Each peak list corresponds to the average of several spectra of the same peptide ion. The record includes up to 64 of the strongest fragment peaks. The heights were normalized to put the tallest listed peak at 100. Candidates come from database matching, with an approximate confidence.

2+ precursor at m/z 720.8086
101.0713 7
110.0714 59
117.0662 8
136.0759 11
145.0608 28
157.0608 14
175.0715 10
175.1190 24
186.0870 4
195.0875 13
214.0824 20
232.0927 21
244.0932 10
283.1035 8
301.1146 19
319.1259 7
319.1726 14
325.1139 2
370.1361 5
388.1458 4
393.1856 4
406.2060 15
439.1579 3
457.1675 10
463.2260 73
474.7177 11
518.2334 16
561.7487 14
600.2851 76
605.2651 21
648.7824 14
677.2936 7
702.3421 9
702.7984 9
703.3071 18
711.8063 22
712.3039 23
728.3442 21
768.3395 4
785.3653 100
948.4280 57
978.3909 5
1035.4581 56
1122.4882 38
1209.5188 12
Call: SGSSSSYGQHGSGSR
Confidence: 0.99
Modified residues: none | Monoisotopic mass: 1439.6025 Da | Backbone bonds with an ion: 13 of 14 | Residues the ladder does not order: G13-S14
Peak assignments:
ion	m/z
y8	785.3653
y6	600.2851
y5	463.2260
imm(H)	110.0714
y9	948.4280
y10	1035.4581
b2	145.0608
y1	175.1190
precursor-H2O++ iso1	712.3039
precursor-H2O++	711.8063
y12++	605.2651
b3	232.0927
y7	728.3442
b3-H2O	214.0824
b4-H2O	301.1146
y10++	518.2334
y4	406.2060
SS-H2O internal	157.0608
y11++	561.7487
y3	319.1726
y13++	648.7824
HG internal	195.0875
y12	1209.5188
y9++	474.7177
imm(Y)	136.0759
SS internal	175.0715
a2	117.0662
b4	319.1259
y14++	677.2936
imm(Q)	101.0713
b10	978.3909
y8-NH3	768.3395
b5-H2O	388.1458
GQ internal	186.0870
y8++	393.1856

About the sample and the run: Sample species: Homo sapiens. MS2 fragmentation method: HCD.